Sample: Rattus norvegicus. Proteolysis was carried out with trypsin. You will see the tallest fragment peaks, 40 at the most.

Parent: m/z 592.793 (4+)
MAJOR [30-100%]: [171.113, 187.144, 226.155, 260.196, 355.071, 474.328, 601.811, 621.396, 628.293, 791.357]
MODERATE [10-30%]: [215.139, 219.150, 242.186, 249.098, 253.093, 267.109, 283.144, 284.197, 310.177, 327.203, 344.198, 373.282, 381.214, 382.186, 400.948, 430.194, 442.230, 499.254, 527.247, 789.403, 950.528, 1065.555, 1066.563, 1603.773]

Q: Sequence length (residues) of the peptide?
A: Its length is 21 residues.

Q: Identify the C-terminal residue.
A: That is lysine (K).

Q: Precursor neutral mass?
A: 2367.143 Da, which is the difference m/z − 1.00728 multiplied by 4.

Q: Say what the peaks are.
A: 260.196 -> y(2), 373.282 -> y(3), 187.144 -> y(3)++, 474.328 -> y(4), 621.396 -> y(5), 950.528 -> y(9), 1065.555 -> y(10), 601.811 -> y(11)++, 789.403 -> y(14)++, 327.203 -> b(3), 442.230 -> b(4), 499.254 -> b(5), 628.293 -> b(6), 791.357 -> b(7), 242.186 -> y(2)-H2O, 310.177 -> b(3)-NH3, 171.113 -> a(2), 215.139 -> internal-TI, 226.155 -> internal-PK, 249.098 -> internal-EH-H2O, 253.093 -> internal-HD, 267.109 -> internal-EH, 430.194 -> internal-KDGE, 527.247 -> internal-PKDGE, 1066.563 -> y(10) isotope

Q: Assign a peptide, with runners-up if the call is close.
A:
#1 TPKDGEYFVEHDGGNTFTILK (0.99)

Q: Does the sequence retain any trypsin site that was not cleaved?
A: 1 (after K3).

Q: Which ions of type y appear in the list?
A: y2, y3, y4, y5, y9, y10, y11 and y14.

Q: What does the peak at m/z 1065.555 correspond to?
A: m/z 1065.555 is assigned as y(10), that is, the last 10 residues (DGGNTFTILK), charge 1+.